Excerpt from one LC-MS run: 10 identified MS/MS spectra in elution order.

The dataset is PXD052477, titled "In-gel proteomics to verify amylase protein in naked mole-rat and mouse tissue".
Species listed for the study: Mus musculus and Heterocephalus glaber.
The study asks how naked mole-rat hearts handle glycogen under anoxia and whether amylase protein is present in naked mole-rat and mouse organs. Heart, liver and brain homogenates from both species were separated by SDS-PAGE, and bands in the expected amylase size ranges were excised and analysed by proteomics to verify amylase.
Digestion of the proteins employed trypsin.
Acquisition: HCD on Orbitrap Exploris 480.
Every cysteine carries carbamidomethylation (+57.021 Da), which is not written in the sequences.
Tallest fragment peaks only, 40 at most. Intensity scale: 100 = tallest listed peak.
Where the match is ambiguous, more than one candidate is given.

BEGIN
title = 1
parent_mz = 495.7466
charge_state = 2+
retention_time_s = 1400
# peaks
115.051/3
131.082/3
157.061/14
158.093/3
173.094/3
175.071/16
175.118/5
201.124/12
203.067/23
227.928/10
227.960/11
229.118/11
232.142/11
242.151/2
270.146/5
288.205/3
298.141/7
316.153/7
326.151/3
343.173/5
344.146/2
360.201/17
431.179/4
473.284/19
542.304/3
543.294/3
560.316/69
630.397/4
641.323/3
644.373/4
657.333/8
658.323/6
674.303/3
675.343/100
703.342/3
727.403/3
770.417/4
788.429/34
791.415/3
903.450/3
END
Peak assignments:
y_1-NH3 158.093
a_2 175.071
y_1 175.118
internal SL 201.124
b_2 203.067
internal DL 229.118
y_2 232.142
internal LQ 242.151
b_3-H2O 298.141
b_3 316.153
y_3-NH3 343.173
internal DLD 344.146
y_3 360.201
b_4 431.179
y_4 473.284
y_5-H2O 542.304
y_5-NH3 543.294
y_5 560.316
y_6-H2O 657.333
y_6-NH3 658.323
y_6 675.343
y_7-H2O 770.417
y_7 788.429
y_8 903.450
Ranked matches: {"SDLDSLQGR": "99%"}
Bonds covered: 8 of 8

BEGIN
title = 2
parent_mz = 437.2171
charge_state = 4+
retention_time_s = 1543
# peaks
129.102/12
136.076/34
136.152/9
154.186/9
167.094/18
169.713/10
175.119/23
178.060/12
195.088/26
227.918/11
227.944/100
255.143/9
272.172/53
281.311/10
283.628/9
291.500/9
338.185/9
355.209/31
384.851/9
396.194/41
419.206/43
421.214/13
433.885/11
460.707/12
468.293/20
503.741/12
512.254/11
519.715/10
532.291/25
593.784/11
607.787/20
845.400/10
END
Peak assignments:
imm Y 136.076
a_2 167.094
y_1 175.119
b_2 195.088
y_2-NH3 255.143
y_2 272.172
y_3-CH4SO 355.209
y_3 419.206
prec-CH4SO 4+ 421.214
b_8-H2O 2+ 460.707
y_4-CH4SO 468.293
y_4 532.291
b_10 2+ 607.787
Ranked matches: {"GHFDHSKELYIM[+15.9949]PR": "90%"}
Bonds covered: 5 of 13

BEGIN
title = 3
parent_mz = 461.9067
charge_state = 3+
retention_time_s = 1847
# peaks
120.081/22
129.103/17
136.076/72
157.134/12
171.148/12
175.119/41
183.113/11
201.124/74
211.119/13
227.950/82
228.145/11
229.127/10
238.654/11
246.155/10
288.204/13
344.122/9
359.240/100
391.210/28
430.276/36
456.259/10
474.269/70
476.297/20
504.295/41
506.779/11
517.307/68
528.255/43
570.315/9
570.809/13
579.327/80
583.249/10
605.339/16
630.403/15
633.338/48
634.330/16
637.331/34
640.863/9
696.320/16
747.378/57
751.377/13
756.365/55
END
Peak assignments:
imm Y 136.076
y_1 175.119
b_2-NH3 211.119
b_2 228.145
y_4-NH3 2+ 229.127
y_2 288.204
y_3 359.240
b_3 391.210
y_4-H2O 456.259
y_4 474.269
a_4 476.297
b_4 504.295
a_5 605.339
b_5 633.338
y_5 637.331
b_6 747.378
y_6 751.377
Ranked matches: {"ARYLENYDAIR": "99%"}
Bonds covered: 9 of 10

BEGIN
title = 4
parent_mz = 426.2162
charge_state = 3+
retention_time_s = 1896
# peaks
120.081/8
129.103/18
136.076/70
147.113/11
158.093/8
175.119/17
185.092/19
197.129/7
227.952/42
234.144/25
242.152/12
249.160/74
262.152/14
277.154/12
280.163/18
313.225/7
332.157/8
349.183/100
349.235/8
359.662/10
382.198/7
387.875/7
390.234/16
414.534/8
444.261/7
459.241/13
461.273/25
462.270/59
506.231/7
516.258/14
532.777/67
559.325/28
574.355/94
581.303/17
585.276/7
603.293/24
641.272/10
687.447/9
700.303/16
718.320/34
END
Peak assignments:
imm F 120.081
y_1-NH3 158.093
y_1 175.119
a_2 185.092
y_2 262.152
y_5 2+ 280.163
a_3 332.157
y_3 349.183
b_6 2+ 359.662
y_10 3+ 387.875
y_4-H2O 444.261
y_8 2+ 459.241
y_4 462.270
b_4 516.258
y_9 2+ 532.777
y_5 559.325
y_10 2+ 581.303
internal PFRDS 603.293
b_6-H2O 700.303
b_6 718.320
Ranked matches: {"DPFRDSPLSSR": "99%"}
Bonds covered: 9 of 10

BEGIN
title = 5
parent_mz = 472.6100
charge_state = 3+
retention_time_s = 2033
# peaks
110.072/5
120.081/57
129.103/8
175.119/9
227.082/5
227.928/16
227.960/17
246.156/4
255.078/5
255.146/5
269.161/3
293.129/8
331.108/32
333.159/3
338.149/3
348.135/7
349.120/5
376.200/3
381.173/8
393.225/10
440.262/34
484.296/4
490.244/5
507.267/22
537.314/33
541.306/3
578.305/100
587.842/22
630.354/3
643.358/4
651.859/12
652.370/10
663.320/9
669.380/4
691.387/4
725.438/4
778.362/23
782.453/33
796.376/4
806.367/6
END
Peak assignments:
y_1 175.119
y_2-NH3 255.146
y_5 2+ 269.161
y_4 440.262
y_5 537.314
y_11 2+ 587.842
y_12-NH3 2+ 643.358
y_7 691.387
b_6 725.438
b_7 782.453
Ranked matches: {"LQLRVDGPPPAPR": "99%"}
Bonds covered: 6 of 12

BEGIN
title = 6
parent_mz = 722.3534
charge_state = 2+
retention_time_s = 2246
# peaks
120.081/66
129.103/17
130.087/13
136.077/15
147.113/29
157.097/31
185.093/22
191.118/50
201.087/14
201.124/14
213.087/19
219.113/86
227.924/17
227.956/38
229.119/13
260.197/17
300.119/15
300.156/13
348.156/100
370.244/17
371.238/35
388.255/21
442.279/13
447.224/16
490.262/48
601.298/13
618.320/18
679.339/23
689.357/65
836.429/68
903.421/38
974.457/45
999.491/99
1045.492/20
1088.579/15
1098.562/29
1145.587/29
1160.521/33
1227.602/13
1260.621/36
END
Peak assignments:
y_1-H2O 129.103
y_1-NH3 130.087
y_1 147.113
a_2 157.097
b_2 185.093
y_2 260.197
b_3 300.119
y_3-H2O 370.244
y_3 388.255
Ranked matches: {"SPDGDDDQLIQIK": "90%"}
Bonds covered: 5 of 12

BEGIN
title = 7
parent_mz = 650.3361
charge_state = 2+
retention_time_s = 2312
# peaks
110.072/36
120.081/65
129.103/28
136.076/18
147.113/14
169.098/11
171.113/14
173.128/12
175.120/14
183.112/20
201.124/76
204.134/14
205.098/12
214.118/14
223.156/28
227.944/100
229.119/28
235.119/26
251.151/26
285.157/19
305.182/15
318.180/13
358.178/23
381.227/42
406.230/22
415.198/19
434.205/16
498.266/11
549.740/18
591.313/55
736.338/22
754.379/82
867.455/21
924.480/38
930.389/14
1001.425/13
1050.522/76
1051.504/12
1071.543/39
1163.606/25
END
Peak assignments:
imm F 120.081
y_1-H2O 129.103
imm Y 136.076
y_1 147.113
internal GL 171.113
a_2 201.124
y_2 204.134
internal FG 205.098
b_2 229.119
y_3 305.182
internal FGL 318.180
b_3-H2O 358.178
y_4 406.230
b_4-H2O 415.198
y_6 591.313
y_7 754.379
y_8 867.455
y_9 924.480
y_10 1071.543
Ranked matches: {"EVFGLYGQTTGK": "99%"}
Bonds covered: 9 of 11

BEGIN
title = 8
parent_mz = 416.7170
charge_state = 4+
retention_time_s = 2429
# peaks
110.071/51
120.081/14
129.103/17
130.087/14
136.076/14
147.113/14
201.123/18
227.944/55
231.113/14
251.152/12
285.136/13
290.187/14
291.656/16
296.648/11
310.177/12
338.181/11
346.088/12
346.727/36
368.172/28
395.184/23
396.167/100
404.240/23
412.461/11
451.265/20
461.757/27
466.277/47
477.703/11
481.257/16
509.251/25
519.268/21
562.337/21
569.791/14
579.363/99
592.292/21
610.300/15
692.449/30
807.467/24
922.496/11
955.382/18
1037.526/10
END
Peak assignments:
imm H 110.071
imm F 120.081
y_1-H2O 129.103
y_1-NH3 130.087
imm Y 136.076
y_1 147.113
internal HL 251.152
internal FH 285.136
y_4 2+ 290.187
y_2 310.177
internal DDD 346.088
y_5 2+ 346.727
b_3-H2O 395.184
b_3-NH3 396.167
y_6 2+ 404.240
prec-NH3 4+ 412.461
y_7 2+ 461.757
y_3 466.277
b_8-H2O 2+ 477.703
b_4-NH3 509.251
y_8 2+ 519.268
y_4-NH3 562.337
y_9 2+ 569.791
y_4 579.363
b_5-NH3 610.300
y_5 692.449
y_6 807.467
y_7 922.496
b_8-NH3 955.382
y_8 1037.526
Ranked matches: {"QFHLTDDDLLRYK": "99%"}
Bonds covered: 9 of 12

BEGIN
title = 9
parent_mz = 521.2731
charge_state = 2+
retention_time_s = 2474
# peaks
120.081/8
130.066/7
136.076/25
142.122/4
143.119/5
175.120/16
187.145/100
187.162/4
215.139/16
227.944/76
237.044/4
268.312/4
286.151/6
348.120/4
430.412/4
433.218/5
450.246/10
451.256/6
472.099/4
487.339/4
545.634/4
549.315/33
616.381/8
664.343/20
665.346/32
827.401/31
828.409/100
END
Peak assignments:
imm F 120.081
imm Y 136.076
y_1 175.120
a_2 187.145
b_2 215.139
y_2-NH3 286.151
y_3-NH3 433.218
y_3 450.246
y_4 549.315
y_5 664.343
y_6 827.401
Ranked matches: {"TLYDVFQR": "99%"}
Bonds covered: 5 of 7

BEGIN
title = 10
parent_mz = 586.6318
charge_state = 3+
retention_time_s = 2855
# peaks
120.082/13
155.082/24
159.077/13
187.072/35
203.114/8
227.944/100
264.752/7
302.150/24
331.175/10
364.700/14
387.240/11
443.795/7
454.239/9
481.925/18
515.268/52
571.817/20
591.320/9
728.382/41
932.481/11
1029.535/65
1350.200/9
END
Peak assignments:
imm F 120.082
internal GP 155.082
a_2 159.077
b_2 187.072
internal PGF 302.150
y_6 2+ 364.700
y_9 2+ 515.268
y_10 2+ 571.817
y_6 728.382
y_8 932.481
y_9 1029.535
Ranked matches: {"DAAGPGFLPGFPHFATR": "90%"}
Bonds covered: 5 of 16